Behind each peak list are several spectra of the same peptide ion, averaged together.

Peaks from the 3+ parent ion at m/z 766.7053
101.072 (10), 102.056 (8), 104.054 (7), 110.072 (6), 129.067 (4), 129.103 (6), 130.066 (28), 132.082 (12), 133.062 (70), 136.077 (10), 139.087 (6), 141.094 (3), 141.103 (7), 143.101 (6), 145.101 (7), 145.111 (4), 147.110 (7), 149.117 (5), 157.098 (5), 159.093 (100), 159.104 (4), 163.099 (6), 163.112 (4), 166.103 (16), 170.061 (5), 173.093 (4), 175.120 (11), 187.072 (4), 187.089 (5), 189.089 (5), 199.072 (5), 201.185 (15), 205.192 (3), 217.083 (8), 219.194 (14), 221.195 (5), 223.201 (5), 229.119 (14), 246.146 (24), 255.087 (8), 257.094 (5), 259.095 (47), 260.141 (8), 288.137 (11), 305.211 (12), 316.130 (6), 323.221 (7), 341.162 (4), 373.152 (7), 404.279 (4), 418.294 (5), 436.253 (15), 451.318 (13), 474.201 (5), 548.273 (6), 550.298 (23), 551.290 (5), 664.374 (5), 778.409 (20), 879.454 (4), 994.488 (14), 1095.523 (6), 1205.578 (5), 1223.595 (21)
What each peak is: y1 +N (133.062) | y2 +L (246.146) | b1 +(itraq8)-M (436.253) | b2 +N (550.298) | b4 +ID (778.409) | b5 +T (879.454) | b6 +D (994.488) | b7 +T (1095.523) | b8 +Q (1223.595) | y2-NH3 (229.119) | b8-H2O (1205.578) | int. GV-CO (129.103) | int. AT-CO (145.101) | int. GV (157.098) | int. AT (173.093) | int. EG (187.072) | int. DT-CO (189.089) | int. DT-H2O (199.072) | int. DT (217.083) | int. TW-CO (260.141) | int. TW (288.137) | int. WE (316.130) | int. WEG (373.152) | int. TWEG (474.201) | Q immonium (101.072) | E immonium (102.056) | M immonium (104.054) | W immonium (159.093) | cleaved tag (305.211)
Assignment: (itraq8)-MNIDTDTQWATWEGVLN
Conf.: very high, 99%
Runners-up: none in contention
Mods: an iTRAQ 8-plex tag on the N-terminus
Formula: C94[13C]7H152N25[15N]O33S
Species: Escherichia coli

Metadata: Sampled organism(s): Escherichia coli. Fragmentation by HCD.